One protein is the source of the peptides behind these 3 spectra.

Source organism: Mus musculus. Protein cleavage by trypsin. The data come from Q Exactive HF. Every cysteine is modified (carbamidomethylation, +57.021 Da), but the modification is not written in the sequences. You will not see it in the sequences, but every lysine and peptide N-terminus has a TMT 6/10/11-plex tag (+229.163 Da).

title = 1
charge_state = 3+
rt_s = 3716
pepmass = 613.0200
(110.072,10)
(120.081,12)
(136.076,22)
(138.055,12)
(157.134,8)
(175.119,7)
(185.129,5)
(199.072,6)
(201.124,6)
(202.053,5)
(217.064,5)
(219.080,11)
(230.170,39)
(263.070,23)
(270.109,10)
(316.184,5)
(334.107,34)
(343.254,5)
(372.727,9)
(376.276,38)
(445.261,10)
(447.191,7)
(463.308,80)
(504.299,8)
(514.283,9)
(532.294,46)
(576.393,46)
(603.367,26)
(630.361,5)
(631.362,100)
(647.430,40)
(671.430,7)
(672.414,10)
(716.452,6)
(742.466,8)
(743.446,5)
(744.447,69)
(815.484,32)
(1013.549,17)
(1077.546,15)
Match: TNSVIAM(ox)DLAISK [fairly confident]
Peak assignments: 157.134 -> internal IA-CO | 185.129 -> internal IA | 201.124 -> internal IS | 219.080 -> internal AM(ox) | 230.170 -> intact tag | 263.070 -> internal M(ox)D | 334.107 -> internal AM(ox)D | 376.276 -> y1 | 445.261 -> b2 | 447.191 -> internal IAM(ox)D | 463.308 -> y2 | 504.299 -> a3 | 514.283 -> b3-H2O | 532.294 -> b3 | 576.393 -> y3 | 603.367 -> a4 | 631.362 -> b4 | 647.430 -> y4 | 716.452 -> a5 | 744.447 -> b5 | 815.484 -> b6 | 1013.549 -> b8-CH4SO | 1077.546 -> b8

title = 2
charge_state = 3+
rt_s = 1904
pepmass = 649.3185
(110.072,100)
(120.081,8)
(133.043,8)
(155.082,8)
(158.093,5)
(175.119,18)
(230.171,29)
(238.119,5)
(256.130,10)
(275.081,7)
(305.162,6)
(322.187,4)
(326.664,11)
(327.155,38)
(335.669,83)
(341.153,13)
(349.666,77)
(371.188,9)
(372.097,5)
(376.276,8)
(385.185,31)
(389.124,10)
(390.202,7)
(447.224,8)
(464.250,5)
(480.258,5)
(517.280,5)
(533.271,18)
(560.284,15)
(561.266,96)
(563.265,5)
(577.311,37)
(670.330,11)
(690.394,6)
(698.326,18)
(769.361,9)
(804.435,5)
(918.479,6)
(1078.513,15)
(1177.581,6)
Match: CGNHAVCNNLPGTFR [confident]
Peak assignments: 110.072 -> H immonium | 120.081 -> F immonium | 133.043 -> C(cam) immonium | 155.082 -> internal PG | 158.093 -> y1-NH3 | 175.119 -> y1 | 230.171 -> intact tag | 238.119 -> internal PGT-H2O | 256.130 -> internal PGT | 275.081 -> internal CN | 305.162 -> y2-NH3 | 322.187 -> y2 | 341.153 -> b4-NH3²⁺ | 349.666 -> b4²⁺ | 385.185 -> b5²⁺ | 389.124 -> internal CNN | 390.202 -> b1 | 447.224 -> b2 | 480.258 -> y4 | 533.271 -> a3 | 560.284 -> y5-NH3 | 561.266 -> b3 | 577.311 -> y5 | 670.330 -> a4 | 690.394 -> y6 | 698.326 -> b4 | 769.361 -> b5 | 804.435 -> y7 | 918.479 -> y8 | 1078.513 -> y9 | 1177.581 -> y10

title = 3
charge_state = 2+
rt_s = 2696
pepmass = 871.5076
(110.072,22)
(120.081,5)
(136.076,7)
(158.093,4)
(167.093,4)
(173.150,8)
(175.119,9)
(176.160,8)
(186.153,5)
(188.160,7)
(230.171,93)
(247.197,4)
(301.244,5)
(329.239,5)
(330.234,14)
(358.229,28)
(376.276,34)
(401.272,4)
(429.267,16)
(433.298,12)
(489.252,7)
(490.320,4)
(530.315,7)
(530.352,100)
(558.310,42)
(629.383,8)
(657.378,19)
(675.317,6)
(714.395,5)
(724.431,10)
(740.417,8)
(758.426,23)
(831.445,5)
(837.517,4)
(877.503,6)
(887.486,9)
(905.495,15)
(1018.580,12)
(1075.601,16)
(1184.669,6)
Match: QAEVTFLGHPGK [confident]
Peak assignments: 110.072 -> H immonium | 120.081 -> F immonium | 230.171 -> intact tag | 330.234 -> a1 | 358.229 -> b1 | 376.276 -> y1 | 401.272 -> a2 | 429.267 -> b2 | 433.298 -> y2 | 530.315 -> a3 | 530.352 -> y3 | 558.310 -> b3 | 629.383 -> a4 | 657.378 -> b4 | 724.431 -> y5 | 740.417 -> b5-H2O | 758.426 -> b5 | 837.517 -> y6 | 877.503 -> a6 | 887.486 -> b6-H2O | 905.495 -> b6 | 1018.580 -> b7 | 1075.601 -> b8

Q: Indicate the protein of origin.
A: Nidogen-1 (Nid1, P10493).

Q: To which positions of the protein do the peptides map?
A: QAEVTFLGHPGK (517-528), CGNHAVCNNLPGTFR (719-733), TNSVIAMDLAISK (1168-1180).

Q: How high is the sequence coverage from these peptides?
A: 40 of 1245 residues (3%).